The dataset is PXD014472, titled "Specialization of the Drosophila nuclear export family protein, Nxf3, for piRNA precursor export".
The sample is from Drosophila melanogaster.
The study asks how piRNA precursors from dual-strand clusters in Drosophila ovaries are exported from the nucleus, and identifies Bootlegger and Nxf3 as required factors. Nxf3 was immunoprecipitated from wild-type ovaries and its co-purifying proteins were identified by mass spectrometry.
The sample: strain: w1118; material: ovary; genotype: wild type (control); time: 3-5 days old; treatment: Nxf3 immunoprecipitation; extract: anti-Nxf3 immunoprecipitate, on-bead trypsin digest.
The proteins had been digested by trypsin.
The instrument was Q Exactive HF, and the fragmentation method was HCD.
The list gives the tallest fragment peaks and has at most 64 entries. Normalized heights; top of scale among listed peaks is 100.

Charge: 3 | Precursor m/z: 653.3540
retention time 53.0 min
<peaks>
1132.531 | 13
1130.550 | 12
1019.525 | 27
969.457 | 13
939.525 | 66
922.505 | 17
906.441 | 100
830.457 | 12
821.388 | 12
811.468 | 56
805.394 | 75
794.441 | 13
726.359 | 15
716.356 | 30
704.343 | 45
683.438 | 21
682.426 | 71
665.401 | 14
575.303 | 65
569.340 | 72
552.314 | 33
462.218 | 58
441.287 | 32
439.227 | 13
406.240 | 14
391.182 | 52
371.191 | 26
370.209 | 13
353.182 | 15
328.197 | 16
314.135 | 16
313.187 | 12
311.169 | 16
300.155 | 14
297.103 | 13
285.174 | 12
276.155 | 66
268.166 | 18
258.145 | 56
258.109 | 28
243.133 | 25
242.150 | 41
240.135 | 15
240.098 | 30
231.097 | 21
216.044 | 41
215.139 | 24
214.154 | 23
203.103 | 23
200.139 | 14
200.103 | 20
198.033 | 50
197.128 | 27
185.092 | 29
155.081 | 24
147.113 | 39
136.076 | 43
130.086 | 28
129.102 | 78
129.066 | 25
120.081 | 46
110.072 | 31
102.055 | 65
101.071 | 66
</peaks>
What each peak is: 147.113 (y1+ +K) | 276.155 (y2+ +E) | 391.182 (y3+ +N[+0.9840]) | 462.218 (y4+ +A) | 575.303 (y5+ +L) | 704.343 (y6+ +E) | 805.394 (y7+ +T) | 906.441 (y8+ +T) | 1019.525 (y9+ +L) | 200.139 (b2+ +KA) | 328.197 (b3+ +Q) | 441.287 (b4+ +L) | 569.340 (b5+ +Q) | 285.174 (b5++) | 682.426 (b6+ +I) | 811.468 (b7+ +E) | 406.240 (b7++) | 939.525 (b8+ +Q) | 129.102 (y1-H2O+) | 130.086 (y1-NH3+) | 258.145 (y2-H2O+) | 1130.550 (y10-NH3+) | 311.169 (b3-NH3+) | 552.314 (b5-NH3+) | 665.401 (b6-NH3+) | 794.441 (b7-NH3+) | 922.505 (b8-NH3+) | 185.092 (int. TT-H2O) | 197.128 (int. LT-H2O) | 200.103 (int. AQ) | 203.103 (int. TT) | 214.154 (int. QL-CO) | 215.139 (int. LT) | 231.097 (int. TE) | 240.098 (int. EQ-H2O) | 242.150 (int. QL) | 243.133 (int. IE) | 258.109 (int. EQ) | 300.155 (int. LAN[+0.9840]) | 313.187 (int. AQL) | 353.182 (int. QIE-H2O) | 370.209 (int. QLQ) | 371.191 (int. QIE) | 101.071 (imm Q) | 102.055 (imm E)
Top candidate: KAQLQIEQLTTELAN[+0.9840]EK
Confidence: 0.99
Formula: C84H144N22O31 | Theoretical neutral mass: 1957.0368 Da | Precursor error: +1.7 ppm | Share of listed intensity explained: 79% | Bond coverage: 15 of 16 | Neutral mass: 1957.040 Da | Residues whose order the peaks leave open: K1-A2